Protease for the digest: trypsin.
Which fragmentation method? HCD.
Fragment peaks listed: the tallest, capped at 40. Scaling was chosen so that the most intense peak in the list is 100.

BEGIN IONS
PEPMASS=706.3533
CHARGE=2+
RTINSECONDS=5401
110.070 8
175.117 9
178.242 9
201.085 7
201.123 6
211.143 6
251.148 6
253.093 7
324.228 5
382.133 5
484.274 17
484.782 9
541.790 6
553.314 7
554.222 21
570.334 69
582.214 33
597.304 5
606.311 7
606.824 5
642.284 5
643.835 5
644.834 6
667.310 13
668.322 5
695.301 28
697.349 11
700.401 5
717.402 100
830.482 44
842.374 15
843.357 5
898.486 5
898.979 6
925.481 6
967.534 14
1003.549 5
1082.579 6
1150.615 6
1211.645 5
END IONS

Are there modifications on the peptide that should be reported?
No, nothing to report.

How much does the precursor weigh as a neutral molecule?
1410.692 Da, obtained as 2 × (m/z − 1.00728).

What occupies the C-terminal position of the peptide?
Residue: arginine (R).

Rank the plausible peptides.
{"AEEDHIFPANLR": 0.99}

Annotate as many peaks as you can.
175.12 [y1] | 570.33 [y5] | 717.40 [y6] | 830.48 [y7] | 967.53 [y8] | 484.27 [y8++] | 1082.58 [y9] | 541.79 [y9++] | 606.31 [y10++] | 201.09 [b2] | 582.21 [b5] | 695.30 [b6] | 842.37 [b7] | 553.31 [y5-NH3] | 597.30 [y10-H2O++] | 554.22 [a5] | 697.35 [prec-H2O++] | 251.15 [HI internal] | 253.09 [DH internal] | 382.13 [EDH internal] | 110.07 [imm. H]